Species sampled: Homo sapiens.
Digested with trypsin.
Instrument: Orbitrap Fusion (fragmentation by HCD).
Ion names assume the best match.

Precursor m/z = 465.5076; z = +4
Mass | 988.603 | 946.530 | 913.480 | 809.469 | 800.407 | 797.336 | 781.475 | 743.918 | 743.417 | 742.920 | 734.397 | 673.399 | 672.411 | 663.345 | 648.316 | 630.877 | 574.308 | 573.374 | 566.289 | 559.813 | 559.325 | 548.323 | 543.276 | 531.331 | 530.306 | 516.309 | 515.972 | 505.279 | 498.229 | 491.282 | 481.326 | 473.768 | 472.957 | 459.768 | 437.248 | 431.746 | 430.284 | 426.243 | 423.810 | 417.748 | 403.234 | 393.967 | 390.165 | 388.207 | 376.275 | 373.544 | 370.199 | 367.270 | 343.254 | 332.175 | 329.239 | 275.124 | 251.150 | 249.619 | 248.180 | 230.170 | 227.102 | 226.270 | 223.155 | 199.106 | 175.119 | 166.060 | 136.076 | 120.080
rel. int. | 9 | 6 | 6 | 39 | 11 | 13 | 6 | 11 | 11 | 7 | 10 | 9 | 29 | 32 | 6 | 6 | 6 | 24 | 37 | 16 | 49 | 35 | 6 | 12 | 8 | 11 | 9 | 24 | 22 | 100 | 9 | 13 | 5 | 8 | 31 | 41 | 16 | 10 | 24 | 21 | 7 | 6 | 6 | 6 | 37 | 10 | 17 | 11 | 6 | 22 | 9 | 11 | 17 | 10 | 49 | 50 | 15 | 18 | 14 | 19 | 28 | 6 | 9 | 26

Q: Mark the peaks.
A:
m/z 175.119: y1 +R
m/z 437.248: y3 +YV
m/z 566.289: y4 +E
m/z 663.345: y5 +P
m/z 332.175: y5^2
m/z 800.407: y6 +H
m/z 913.480: y7 +L
m/z 343.254: b1 +[TMT6plex]-L
m/z 430.284: b2 +S
m/z 559.325: b3 +E
m/z 672.411: b4 +I
m/z 809.469: b5 +H
m/z 946.530: b6 +H
m/z 473.768: b6^2
m/z 530.306: b7^2 +L
m/z 531.331: a3
m/z 781.475: a5
m/z 388.207: int IHH
m/z 390.165: int PEY
m/z 136.076: imm(Y)
m/z 230.170: intact tag

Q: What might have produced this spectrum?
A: {"[TMT6plex]-LSEIHHLHPEYVR": "99%"}

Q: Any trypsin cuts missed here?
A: Count: 0.

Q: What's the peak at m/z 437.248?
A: Peak at m/z 437.248, assigned y3: the last 3 residues (YVR), charge 1+.